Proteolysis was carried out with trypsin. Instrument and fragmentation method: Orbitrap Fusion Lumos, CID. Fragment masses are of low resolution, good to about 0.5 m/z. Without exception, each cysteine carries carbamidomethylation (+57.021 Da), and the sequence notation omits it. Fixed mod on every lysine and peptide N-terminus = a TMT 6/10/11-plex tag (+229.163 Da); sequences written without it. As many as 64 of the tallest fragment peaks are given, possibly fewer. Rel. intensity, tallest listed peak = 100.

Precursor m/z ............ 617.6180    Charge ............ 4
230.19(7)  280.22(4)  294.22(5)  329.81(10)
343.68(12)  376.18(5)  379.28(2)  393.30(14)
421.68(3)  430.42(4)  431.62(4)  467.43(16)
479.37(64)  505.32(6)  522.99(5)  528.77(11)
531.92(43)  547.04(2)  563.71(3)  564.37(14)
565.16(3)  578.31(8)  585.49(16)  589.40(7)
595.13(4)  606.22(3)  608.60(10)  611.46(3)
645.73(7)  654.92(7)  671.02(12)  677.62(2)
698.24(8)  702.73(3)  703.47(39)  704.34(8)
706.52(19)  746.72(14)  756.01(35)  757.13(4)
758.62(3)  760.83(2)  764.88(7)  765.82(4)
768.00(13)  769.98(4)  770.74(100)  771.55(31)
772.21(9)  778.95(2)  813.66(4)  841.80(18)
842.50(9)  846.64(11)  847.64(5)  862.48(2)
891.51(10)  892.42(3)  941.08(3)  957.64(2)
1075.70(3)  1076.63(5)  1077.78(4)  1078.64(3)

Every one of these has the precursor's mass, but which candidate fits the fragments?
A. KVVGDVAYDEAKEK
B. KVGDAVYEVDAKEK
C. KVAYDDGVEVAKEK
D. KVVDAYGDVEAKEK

(A)
b and y ion matches: 29 for A, 14 for B, 15 for C and 18 for D.

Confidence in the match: very high
Assigned peaks:
b5++: 479.37
y5++: 531.92
b9++: 703.47
y9++: 756.01
y8++: 706.52
y11++: 841.80
y4++: 467.43
b3++: 393.30
b7++: 564.37
b10++: 768.00
b2++: 343.68
y7++: 671.02
b6++: 528.77
y12++: 891.51
b4: 842.50
y2: 505.32
y1: 376.18
y10++: 813.66
y13++: 941.08
y3: 862.48
b5: 957.64